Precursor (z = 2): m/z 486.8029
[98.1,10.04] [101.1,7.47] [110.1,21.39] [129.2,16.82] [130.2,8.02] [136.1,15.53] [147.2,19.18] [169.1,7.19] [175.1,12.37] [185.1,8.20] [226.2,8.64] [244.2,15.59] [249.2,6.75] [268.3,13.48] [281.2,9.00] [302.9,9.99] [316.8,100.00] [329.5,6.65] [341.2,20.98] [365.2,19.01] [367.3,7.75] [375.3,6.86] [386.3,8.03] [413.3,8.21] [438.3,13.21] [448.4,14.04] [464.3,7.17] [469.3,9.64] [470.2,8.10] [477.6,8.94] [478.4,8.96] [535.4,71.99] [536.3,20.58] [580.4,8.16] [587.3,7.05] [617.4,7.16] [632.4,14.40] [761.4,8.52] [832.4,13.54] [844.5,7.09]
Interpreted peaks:
- y1-H2O, 129.2
- y1, 147.2
- y2-H2O, 226.2
- y2, 244.2
- b5++, 268.3
- b6++, 316.8
- y3, 341.2
- b7++, 365.2
- b3, 367.3
- y4, 438.3
- b4, 464.3
- b5, 535.4
- b5 iso1, 536.3
- b6, 632.4
Peptide: PLRPAPPPK (prob. 99%)
Mods: none; Formula: C46H77N13O10; Theoretical neutral mass: 971.5916 Da; Error: -0.4 ppm; Explained intensity: 59%; Bond coverage: 6 of 8; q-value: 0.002; From protein: Cell surface hyaluronidase (Cemip2, Q5FWI3); Protein positions: 34-42; Taxon: Mus musculus; Observed mass: 971.591 Da; Order not fixed by the main ion series: P1-R3

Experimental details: Sample source (organism): Mus musculus. ZDHHC20, a palmitoyl transferase found in an shRNA screen to promote the metastatic outgrowth of pancreatic cancer cells, was knocked out by CRISPR/Cas9 in mouse pancreatic cancer cells. The cell surface proteome of the knockout cells was compared with that of the parental cells. Recorded for this sample: material: pancreatic cancer cells; genotype: wild type (parental); extract: cell surface biotinylation enrichment. The digestion used trypsin. Acquired on Orbitrap Fusion Lumos with HCD. Fragment masses are of low resolution, good to about 0.5 m/z.